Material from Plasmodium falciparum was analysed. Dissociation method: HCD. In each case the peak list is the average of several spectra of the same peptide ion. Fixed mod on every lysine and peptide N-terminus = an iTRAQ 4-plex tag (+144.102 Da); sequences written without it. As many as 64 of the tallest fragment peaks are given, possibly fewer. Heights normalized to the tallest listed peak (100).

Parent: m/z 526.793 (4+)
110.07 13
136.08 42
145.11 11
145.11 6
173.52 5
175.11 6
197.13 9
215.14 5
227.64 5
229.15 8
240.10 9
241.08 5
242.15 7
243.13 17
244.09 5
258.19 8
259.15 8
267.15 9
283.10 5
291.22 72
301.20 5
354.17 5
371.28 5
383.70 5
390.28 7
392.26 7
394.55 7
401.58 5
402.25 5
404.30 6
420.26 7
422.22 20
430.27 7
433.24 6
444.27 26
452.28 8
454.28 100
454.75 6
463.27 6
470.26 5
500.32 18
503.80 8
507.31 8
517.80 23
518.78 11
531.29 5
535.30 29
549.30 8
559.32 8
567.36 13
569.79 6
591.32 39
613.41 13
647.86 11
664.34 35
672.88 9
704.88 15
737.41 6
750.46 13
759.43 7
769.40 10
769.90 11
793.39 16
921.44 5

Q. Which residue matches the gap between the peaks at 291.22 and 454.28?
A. A difference of 163.06 is observed; it matches tyrosine (Y), residue mass 163.06.

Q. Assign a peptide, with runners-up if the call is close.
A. {"IIEIHHFM[+15.9949]LNELYK": "99%"}

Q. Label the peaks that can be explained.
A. 454.28 y2, 291.22 y1, 136.08 immonium Y, 591.32 b8^2+, 444.27 b6^2+, 517.80 b7^2+, 500.32 b3, 243.13 internal-IE, 704.88 b10^2+, 567.36 y3, 110.07 immonium H, 613.41 b4, 750.46 b5, 145.11 intact tag, 769.90 b11^2+ iso1, 647.86 b9^2+, 769.40 b11^2+, 258.19 b1, 394.55 b8^3+, 215.14 internal-IE-CO, 470.26 b10^3+, 244.09 internal-NE, 371.28 b2, 227.64 y2^2+

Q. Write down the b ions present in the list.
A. b1, b2, b3, b4, b5, b6, b7, b8, b9, b10 and b11.

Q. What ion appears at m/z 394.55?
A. mz=394.55; ion=b8^3+; description=the first 8 residues (IIEIHHFM), charge 3+